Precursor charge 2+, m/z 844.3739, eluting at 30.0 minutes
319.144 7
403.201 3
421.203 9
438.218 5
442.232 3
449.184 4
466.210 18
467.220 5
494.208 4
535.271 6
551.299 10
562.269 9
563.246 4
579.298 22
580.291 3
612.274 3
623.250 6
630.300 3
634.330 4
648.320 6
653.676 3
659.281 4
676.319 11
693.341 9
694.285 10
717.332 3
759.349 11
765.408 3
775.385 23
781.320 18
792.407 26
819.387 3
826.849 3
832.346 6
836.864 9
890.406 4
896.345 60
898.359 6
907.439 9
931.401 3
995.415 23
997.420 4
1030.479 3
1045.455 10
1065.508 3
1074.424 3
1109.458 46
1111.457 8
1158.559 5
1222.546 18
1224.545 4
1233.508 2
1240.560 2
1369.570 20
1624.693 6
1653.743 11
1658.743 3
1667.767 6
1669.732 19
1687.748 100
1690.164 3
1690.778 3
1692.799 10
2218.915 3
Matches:
  GNFFINVDSAEDGM[Oxidation]R | confident, 99%
Chemical formula: C71H106N20O26S
Monoisotopic mass: 1686.7308 Da
Mass error: +1.5 ppm
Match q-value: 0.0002
Neutral mass: 1686.733 Da
Fragment assignments: y4 = 494.208, y5 = 623.250, y6 = 694.285, y7 = 781.320, y8 = 896.345, y9 = 995.415, y10 = 1109.458, y11 = 1222.546, b3 = 319.144, b4 = 466.210, b5 = 579.298, b6 = 693.341, b7 = 792.407, b8 = 907.439, b10 = 1065.508, y8-CH4SO = 832.346, b4-NH3 = 449.184, b5-NH3 = 562.269, b6-NH3 = 676.319, b7-NH3 = 775.385, b8-NH3 = 890.406, a4 = 438.218, a5 = 551.299, precursor = 1687.748, int. INVD = 442.232

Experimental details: The sample is from Phytophthora nicotianae. Protease for the digest: trypsin. Note that the instrument was timsTOF Pro.